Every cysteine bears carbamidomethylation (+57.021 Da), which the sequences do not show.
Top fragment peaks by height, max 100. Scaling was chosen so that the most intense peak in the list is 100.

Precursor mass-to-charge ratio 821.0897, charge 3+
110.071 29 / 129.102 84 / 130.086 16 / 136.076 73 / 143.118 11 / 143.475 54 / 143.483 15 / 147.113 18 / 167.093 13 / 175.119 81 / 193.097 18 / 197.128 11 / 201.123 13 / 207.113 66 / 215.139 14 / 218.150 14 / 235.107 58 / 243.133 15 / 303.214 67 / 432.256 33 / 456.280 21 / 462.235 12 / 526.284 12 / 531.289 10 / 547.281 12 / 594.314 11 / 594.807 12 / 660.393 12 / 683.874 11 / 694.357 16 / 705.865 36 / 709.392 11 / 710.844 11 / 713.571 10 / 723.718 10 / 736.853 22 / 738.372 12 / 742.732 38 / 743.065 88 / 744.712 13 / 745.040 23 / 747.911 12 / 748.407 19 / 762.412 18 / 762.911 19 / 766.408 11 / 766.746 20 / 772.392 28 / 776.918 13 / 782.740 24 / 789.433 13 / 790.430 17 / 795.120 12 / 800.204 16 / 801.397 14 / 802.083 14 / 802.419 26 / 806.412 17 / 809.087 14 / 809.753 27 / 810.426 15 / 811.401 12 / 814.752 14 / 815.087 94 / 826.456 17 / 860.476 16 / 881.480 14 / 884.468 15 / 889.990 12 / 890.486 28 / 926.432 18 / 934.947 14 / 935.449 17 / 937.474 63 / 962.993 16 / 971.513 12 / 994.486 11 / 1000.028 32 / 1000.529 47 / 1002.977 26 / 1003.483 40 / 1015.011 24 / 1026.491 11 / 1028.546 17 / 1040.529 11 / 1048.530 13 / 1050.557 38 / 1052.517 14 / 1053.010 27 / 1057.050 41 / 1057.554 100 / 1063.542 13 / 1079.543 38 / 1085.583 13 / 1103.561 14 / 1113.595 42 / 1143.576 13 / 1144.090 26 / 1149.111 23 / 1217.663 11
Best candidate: no reliable match
Measured neutral mass: 2460.247 Da

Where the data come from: Taxonomy: Caenorhabditis elegans. Experimental condition: treatment: BS3 cross-linking; dose: 0.5 mM BS3; extract: in-gel trypsin digest of cross-linked bands. Protease for the digest: trypsin. MS used: Orbitrap Ascend.